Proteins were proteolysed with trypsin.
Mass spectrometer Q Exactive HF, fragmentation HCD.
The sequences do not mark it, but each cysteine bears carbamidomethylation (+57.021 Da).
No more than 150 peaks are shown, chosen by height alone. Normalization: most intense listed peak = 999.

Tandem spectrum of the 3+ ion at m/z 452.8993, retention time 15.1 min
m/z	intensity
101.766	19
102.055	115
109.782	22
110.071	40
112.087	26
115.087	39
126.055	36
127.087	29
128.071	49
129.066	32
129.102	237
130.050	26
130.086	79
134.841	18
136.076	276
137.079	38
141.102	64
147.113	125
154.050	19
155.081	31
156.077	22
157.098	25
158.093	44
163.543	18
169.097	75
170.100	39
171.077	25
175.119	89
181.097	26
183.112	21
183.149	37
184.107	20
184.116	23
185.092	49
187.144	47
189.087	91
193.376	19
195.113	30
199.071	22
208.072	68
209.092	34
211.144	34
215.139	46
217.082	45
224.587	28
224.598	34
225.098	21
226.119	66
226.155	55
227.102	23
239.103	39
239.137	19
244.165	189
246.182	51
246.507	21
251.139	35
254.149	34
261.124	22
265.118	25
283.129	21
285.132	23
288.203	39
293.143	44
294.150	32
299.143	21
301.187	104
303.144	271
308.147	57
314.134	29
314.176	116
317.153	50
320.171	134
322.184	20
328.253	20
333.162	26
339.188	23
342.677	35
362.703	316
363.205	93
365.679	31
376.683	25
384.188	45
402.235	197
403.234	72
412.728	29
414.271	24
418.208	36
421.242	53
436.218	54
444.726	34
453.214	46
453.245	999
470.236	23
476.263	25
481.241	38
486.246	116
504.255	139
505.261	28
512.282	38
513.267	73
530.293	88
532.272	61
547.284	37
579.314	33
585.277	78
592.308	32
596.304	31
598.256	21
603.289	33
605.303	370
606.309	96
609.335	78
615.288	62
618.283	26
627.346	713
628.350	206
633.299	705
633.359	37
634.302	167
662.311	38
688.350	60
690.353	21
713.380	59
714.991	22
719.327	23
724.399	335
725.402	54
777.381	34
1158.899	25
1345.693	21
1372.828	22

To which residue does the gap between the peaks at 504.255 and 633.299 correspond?
That is a gap of 129.044, so it matches glutamate (E) (residue mass 129.043).

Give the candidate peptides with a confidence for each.
- YRPSEPPQTGPK [strong, 90%]

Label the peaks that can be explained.
627.346 (y6), 633.299 (b5), 605.303 (a5), 724.399 (y7), 362.703 (y7²⁺), 136.076 (Y immonium), 303.144 (b2-NH3), 129.102 (y1-H2O), 628.350 (y6 iso1), 402.235 (y4), 244.165 (y2), 634.302 (b5 iso1), 504.255 (b4), 320.171 (b2), 147.113 (y1), 486.246 (b4-H2O), 314.176 (y6²⁺), 102.055 (E immonium), 301.187 (y3), 606.309 (a5 iso1), 363.205 (y7²⁺ iso1), 189.087 (int SE-CO), 530.293 (y5), 130.086 (y1-NH3), 609.335 (y6-H2O), 513.267 (y5-NH3), 403.234 (y4 iso1), 226.119 (int PQ), 615.288 (b5-H2O), 308.147 (b5-H2O²⁺), 226.155 (y2-H2O), 725.402 (y7 iso1), 317.153 (b5²⁺), 185.092 (int PS), 384.188 (int PQTG), 217.082 (int SE), 512.282 (y5-H2O), 137.079 (Y immonium iso1), 481.241 (int PPQTG), 209.092 (int EP-H2O), 365.679 (b6²⁺), 155.081 (int GP), 195.113 (int PP), 314.134 (int PSE), 127.087 (int GP-CO), 505.261 (b4 iso1), 112.087 (R-NH3 immonium), 476.263 (a4), 157.098 (int PS-CO), 470.236 (int RPSE), 227.102 (int EP), 199.071 (int SE-H2O)

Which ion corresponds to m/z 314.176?
m/z 314.176 is y6²⁺: the last 6 residues (PQTGPK), charge 2+.

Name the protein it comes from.
Serine--tRNA ligase, chloroplastic/mitochondrial (OVA7, Q8RWT8, Arabidopsis thaliana), residues 442 to 453; number of other genes with the same peptide: 4.

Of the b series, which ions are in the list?
b2, b4, b5 and b6.